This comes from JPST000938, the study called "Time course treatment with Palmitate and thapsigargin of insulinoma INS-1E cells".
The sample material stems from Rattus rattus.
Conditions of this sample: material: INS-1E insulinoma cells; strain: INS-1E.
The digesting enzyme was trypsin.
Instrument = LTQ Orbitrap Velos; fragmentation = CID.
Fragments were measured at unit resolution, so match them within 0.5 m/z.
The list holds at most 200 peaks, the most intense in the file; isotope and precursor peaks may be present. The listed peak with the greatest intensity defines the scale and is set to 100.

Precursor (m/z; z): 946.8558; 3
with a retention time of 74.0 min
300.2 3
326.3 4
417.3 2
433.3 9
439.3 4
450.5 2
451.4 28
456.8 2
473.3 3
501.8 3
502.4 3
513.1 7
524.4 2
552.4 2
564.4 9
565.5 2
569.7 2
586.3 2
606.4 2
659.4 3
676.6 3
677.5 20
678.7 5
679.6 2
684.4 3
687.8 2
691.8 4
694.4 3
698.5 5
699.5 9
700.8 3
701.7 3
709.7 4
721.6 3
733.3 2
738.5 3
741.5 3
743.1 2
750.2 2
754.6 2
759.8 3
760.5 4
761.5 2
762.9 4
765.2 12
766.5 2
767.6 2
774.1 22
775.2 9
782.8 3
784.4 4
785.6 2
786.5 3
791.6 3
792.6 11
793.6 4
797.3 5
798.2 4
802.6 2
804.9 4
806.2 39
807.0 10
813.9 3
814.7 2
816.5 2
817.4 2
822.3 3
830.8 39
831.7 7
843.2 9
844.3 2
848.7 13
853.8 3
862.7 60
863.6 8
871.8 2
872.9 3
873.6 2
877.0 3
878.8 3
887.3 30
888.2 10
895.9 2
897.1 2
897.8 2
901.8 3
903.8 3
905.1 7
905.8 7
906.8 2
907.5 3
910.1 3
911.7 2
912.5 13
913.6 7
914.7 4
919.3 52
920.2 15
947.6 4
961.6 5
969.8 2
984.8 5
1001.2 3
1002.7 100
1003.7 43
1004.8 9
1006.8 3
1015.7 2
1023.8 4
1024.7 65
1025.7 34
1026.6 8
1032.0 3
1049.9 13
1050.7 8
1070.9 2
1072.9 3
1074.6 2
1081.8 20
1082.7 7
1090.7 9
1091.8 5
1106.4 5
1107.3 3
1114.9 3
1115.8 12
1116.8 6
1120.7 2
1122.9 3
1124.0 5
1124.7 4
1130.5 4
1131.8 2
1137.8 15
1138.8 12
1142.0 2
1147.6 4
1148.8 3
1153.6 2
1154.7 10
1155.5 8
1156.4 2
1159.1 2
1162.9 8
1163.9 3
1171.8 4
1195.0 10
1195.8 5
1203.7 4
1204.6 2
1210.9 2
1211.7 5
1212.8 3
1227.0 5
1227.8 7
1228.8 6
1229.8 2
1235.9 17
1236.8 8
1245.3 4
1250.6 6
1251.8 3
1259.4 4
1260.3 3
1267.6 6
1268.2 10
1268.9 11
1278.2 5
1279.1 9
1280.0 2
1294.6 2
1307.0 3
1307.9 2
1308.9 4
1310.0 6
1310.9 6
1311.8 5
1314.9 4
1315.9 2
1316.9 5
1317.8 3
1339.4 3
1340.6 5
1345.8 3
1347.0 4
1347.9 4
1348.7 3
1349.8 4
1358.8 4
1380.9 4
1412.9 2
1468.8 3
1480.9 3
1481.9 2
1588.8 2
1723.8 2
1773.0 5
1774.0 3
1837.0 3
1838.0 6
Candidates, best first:
- (itraq8)-QM(ox)NAFLEGFTELLPIDLIK(itraq8) + a sodium ion in place of a proton (+21.982 Da) (site open) (probable)
Protein: HECT-type E3 ubiquitin transferase (Nedd4l, A0A0G2JUY1)
What each peak is: 433.3 b1 | 451.4 y1 | 564.4 y2 | 565.5 y2 iso1 | 677.5 y3 | 678.7 y3 iso1 | 694.4 b3 | 765.2 b4 | 792.6 y4 | 793.6 y4 iso1 | 806.2 b11^2+ | 843.2 y12^2+ | 862.7 b12^2+ | 912.5 b5 | 913.6 b5 iso1 | 919.3 b13^2+ | 1002.7 y6 | 1003.7 y6 iso1 | 1081.8 b16^2+ | 1115.8 y7 | 1116.8 y7 iso1 | 1154.7 b7 | 1155.5 b7 iso1 | 1195.0 b18^2+ or y18-H2O^2+ | 1358.8 b9 | 1480.9 y10 | 1481.9 y10 iso1 | 1723.8 b12 | 1837.0 b13